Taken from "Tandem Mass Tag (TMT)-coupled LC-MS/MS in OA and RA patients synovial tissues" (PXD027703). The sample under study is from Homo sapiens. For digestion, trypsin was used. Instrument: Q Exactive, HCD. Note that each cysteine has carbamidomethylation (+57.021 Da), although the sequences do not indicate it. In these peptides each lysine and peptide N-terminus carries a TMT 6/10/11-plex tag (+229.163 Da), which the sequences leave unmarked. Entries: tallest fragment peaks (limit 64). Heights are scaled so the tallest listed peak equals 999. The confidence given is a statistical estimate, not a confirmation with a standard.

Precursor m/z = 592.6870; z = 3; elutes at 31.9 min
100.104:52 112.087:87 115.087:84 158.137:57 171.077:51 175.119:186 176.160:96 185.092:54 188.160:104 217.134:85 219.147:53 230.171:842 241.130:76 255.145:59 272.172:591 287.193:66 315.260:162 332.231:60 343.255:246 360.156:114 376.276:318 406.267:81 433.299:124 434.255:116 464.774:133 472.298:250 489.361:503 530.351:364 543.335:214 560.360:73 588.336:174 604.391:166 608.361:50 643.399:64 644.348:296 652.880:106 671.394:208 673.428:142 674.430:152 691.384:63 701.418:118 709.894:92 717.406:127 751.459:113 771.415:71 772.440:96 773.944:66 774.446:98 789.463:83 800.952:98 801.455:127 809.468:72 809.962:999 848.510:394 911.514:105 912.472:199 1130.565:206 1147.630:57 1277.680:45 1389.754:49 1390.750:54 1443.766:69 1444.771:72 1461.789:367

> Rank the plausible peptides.
LEAQTRPFDLK
Conf.: 99%

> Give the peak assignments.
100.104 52 ?
112.087 87 imm. R-NH3
115.087 84 ?
158.137 57 ?
171.077 51 ?
175.119 186 ?
176.160 96 ?
185.092 54 ?
188.160 104 ?
217.134 85 ?
219.147 53 ?
230.171 842 intact tag
241.130 76 ?
255.145 59 ?
272.172 591 ?
287.193 66 ?
315.260 162 a1
332.231 60 ?
343.255 246 b1
360.156 114 int PFD
376.276 318 y1
406.267 81 ?
433.299 124 ?
434.255 116 ?
464.774 133 b6++
472.298 250 b2
489.361 503 y2
530.351 364 ?
543.335 214 b3
560.360 73 ?
588.336 174 ?
604.391 166 y3
608.361 50 y8-H2O++
643.399 64 a4
644.348 296 b9++
652.880 106 y9++
671.394 208 b4
673.428 142 ?
674.430 152 ?
691.384 63 ?
701.418 118 ?
709.894 92 ?
717.406 127 y10++
751.459 113 y4
771.415 71 ?
772.440 96 b5
773.944 66 ?
774.446 98 ?
789.463 83 ?
800.952 98 ?
801.455 127 ?
809.468 72 ?
809.962 999 ?
848.510 394 y5
911.514 105 b6-NH3
912.472 199 ?
1130.565 206 ?
1147.630 57 ?
1277.680 45 ?
1389.754 49 ?
1390.750 54 ?
1443.766 69 ?
1444.771 72 ?
1461.789 367 ?

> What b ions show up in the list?
b1, b2, b3, b4, b5, b6 and b9.

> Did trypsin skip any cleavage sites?
No site was missed.